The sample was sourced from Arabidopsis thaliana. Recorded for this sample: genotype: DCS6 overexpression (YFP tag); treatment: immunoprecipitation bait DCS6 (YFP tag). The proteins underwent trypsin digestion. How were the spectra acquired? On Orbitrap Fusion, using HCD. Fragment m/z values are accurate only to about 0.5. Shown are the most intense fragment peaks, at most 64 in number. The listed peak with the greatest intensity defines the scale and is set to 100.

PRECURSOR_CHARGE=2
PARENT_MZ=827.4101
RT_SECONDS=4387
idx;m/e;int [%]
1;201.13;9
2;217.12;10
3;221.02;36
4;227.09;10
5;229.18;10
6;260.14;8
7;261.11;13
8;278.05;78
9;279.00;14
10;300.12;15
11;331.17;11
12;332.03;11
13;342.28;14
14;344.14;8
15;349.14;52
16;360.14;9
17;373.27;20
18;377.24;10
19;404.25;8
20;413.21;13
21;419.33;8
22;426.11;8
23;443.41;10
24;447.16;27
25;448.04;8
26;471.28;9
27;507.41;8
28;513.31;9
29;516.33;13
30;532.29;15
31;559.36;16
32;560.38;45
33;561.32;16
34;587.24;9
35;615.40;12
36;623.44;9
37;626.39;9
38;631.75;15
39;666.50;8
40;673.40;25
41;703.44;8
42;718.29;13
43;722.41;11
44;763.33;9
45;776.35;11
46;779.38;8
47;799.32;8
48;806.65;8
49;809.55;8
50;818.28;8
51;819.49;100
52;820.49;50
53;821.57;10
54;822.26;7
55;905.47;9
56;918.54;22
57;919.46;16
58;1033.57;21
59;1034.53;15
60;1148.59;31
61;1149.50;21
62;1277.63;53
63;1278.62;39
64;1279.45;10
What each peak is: y_3+ +LIK at 373.27 | y_4+ +W at 559.36 | y_5+ +Y at 722.41 | y_6+ +P at 819.49 | y_7+ +V at 918.54 | y_8+ +D at 1033.57 | y_9+ +D at 1148.59 | y_10+ +E at 1277.63 | y_13++ +YGV at 799.32 | b_2+ +GY at 221.02 | b_3+ +G at 278.05 | b_4+ +V at 377.24 | b_7-H2O+ at 718.29 | a_4+ at 349.14 | y_6+ isotope at 820.49 | y_7+ isotope at 919.46 | y_8+ isotope at 1034.53 | y_9+ isotope at 1149.50 | y_10+ isotope at 1278.62
Sequence: GYGVEDDVPYWLIK 99%
Formula: C79H112N16O23 | Theoretical neutral mass: 1652.8086 Da | Precursor mass error: -1.8 ppm | Share of listed intensity explained: 54% | Backbone bonds with an ion: 11 of 13 | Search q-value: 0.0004 | Measured neutral mass: 1652.806 Da | Specificity: one end was not made by the enzyme